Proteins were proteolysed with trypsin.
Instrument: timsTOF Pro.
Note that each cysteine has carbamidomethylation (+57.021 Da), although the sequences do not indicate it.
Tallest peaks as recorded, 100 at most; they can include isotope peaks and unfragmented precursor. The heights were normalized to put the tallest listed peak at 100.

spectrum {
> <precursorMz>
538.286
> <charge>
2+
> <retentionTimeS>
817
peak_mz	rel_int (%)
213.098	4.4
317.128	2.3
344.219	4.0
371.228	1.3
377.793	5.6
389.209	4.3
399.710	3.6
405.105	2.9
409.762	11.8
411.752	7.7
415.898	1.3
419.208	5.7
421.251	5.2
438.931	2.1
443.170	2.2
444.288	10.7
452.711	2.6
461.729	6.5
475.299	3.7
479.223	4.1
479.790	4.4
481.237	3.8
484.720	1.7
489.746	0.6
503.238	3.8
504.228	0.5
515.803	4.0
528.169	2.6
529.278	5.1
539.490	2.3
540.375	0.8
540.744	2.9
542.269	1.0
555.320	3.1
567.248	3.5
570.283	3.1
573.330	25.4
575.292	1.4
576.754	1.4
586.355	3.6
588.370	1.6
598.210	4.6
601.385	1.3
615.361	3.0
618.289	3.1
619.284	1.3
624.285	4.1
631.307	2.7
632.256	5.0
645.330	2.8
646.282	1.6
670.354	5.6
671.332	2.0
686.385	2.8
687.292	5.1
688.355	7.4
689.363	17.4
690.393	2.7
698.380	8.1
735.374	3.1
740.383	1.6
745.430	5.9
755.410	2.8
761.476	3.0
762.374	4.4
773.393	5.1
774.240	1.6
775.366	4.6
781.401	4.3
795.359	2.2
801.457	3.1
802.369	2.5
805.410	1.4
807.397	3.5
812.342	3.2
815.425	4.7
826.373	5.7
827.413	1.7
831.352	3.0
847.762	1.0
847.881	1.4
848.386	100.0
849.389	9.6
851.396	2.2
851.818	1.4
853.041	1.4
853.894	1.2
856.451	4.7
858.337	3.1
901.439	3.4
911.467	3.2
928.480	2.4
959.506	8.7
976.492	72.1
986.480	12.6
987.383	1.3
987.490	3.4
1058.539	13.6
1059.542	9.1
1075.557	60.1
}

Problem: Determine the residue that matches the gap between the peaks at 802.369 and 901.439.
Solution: The distance between the peaks is 99.070, which fits the residue mass of valine (V), 99.068.

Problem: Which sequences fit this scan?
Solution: VKCDELGVR
Certainty: confident
Could also be: -

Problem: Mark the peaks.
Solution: y4 444.29, y5 573.33, y6 688.36, y7 848.39, y8 976.49, b5 632.26, b7 802.37, b8 901.44, y5-H2O 555.32, y6-H2O 670.35, y6-NH3 671.33, y7-NH3 831.35, precursor-H2O²⁺ 529.28, internal-CDE 405.11, y7 iso1 849.39

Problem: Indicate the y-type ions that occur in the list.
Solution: y4, y5, y6, y7 and y8.